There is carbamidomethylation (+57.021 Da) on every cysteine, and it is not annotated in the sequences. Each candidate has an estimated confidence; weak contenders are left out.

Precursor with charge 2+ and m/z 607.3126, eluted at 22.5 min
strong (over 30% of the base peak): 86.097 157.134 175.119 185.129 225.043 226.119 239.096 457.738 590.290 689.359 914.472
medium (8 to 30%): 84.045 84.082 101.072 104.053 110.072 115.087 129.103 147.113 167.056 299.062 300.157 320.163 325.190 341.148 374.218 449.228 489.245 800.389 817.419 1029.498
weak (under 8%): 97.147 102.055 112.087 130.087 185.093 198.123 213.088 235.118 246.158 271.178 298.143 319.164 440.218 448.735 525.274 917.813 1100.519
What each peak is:
ion	m/z
y1 +R	175.119
y2 +A	246.158
y3 +Q	374.218
y4 +D	489.245
y5 +T	590.290
y6 +V	689.359
y7 +Q	817.419
y8 +P	914.472
y8++	457.738
y9 +D	1029.498
b2 +LA	185.129
b3 +D	300.157
b5 +PQ	525.274
y7-NH3	800.389
y8-H2O++	448.735
y8-NH3++	449.228
a2	157.134
internal DP-CO	185.093
internal PQ-CO	198.123
internal DP	213.088
internal PQ	226.119
internal PQV	325.190
internal DPQ	341.148
internal DPQV	440.218
immonium Q-NH3	84.045
immonium L/I	86.097
immonium Q	101.072
immonium R-NH3	112.087
Possible sequences:
  LADPQVTDQAR - 0.99
Formula: C50H84N16O19
Theoretical neutral mass: 1212.6099 Da
Intensity explained: 77%
Bonds covered: 9 of 10
From protein: Putative FecR (Pden_4534, A1BAQ4)
Species: Paracoccus denitrificans
Neutral mass: 1212.611 Da
Order taken from the database: L1-A2

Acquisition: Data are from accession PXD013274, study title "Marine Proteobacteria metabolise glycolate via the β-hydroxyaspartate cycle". The biological material was derived from Paracoccus denitrificans PD1222. Sample details: strain: PD1222; material: cells; time: mid-exponential phase; extract: SDS lysate, tryptic peptides (SP3). The proteins underwent trypsin digestion. Analysis was carried out on Q Exactive.